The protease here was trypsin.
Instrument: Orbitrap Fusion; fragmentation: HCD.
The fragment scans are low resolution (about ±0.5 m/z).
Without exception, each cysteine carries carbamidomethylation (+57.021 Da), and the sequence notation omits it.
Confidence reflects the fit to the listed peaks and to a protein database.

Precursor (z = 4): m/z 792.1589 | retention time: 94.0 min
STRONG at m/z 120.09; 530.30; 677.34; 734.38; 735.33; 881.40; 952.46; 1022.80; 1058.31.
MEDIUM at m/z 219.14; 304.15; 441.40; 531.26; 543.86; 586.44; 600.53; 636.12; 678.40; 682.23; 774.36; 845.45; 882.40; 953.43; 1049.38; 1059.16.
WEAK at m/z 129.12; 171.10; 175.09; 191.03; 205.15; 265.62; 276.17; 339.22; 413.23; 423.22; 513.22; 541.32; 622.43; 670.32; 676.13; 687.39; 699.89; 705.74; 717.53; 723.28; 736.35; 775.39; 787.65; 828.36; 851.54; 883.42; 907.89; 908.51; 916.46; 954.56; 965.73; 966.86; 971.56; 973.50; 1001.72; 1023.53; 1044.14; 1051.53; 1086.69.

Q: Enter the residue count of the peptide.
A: 29 residues in total.

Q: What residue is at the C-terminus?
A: R (arginine).

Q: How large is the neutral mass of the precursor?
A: (m/z − 1.00728) × 4 = 3164.606 Da.

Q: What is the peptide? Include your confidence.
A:
#1 IGLEKPLGYDLASSKEINDAVAFGFPEER (confidence 99%)

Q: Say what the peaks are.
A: y6 = 734.38, y4 = 530.30, imm. F = 120.09, y7 = 881.40, b20^2 = 1058.31, y8 = 952.46, b19^2 = 1022.80, y6 isotope = 735.33, y5 = 677.34, b19^3 = 682.23, b10^2 = 543.86, y7 isotope = 882.40, y4 isotope = 531.26, y2 = 304.15, y8 isotope = 953.43, b12^2 = 636.12, y7^2 = 441.40, b11^2 = 600.53, y5 isotope = 678.40, y4^2 = 265.62, b10 = 1086.69, y1 = 175.09, y5^2 = 339.22, y9 = 1051.53, b2 = 171.10, y4-NH3 = 513.22, b5 = 541.32, b4 = 413.23, b9 = 971.56, b16^2 = 851.54

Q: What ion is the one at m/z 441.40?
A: The identity of the m/z 441.40 peak is y7^2: the last 7 residues (FGFPEER), charge 2+.

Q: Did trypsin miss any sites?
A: Missed cleavages: 1; C-terminal to K15.